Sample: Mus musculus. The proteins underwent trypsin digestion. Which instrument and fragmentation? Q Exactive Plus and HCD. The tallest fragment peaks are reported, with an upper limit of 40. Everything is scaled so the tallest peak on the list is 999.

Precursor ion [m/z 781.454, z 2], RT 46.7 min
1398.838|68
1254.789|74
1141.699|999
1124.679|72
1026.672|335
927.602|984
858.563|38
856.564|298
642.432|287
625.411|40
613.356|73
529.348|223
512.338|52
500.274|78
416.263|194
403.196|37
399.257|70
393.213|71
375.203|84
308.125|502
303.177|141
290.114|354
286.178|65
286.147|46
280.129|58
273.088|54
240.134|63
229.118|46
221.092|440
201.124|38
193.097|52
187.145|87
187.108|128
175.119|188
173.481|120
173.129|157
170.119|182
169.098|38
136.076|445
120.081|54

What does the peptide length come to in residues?
Peptide length = 13 residues.

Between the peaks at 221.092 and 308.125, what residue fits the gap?
The gap amounts to 87.033; the matching residue is serine (S) at residue mass 87.032.

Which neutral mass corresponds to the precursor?
Evaluating 2 × (m/z − 1.00728) gives 1560.893 Da.

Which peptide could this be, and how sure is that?
YGSLDVAK[hydroxyisobutyryl]LLLQR (high, 90%)

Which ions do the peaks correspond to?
[(175.119, "y1"), (303.177, "y2"), (416.263, "y3"), (529.348, "y4"), (642.432, "y5"), (856.564, "y6"), (927.602, "y7"), (1026.672, "y8"), (1141.699, "y9"), (1254.789, "y10"), (1398.838, "y12"), (221.092, "b2"), (308.125, "b3"), (625.411, "y5-NH3"), (1124.679, "y9-NH3"), (290.114, "b3-H2O"), (403.196, "b4-H2O"), (193.097, "a2"), (280.129, "a3"), (173.129, "int SL-CO"), (201.124, "int SL"), (229.118, "int LD"), (286.178, "int AK[hydroxyisobutyryl]"), (500.274, "int DVAK[hydroxyisobutyryl]"), (136.076, "imm Y")]

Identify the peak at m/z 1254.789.
The peak at m/z 1254.789 is y10: the last 10 residues (LDVAKLLLQR), charge 1+.

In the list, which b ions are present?
b2 and b3.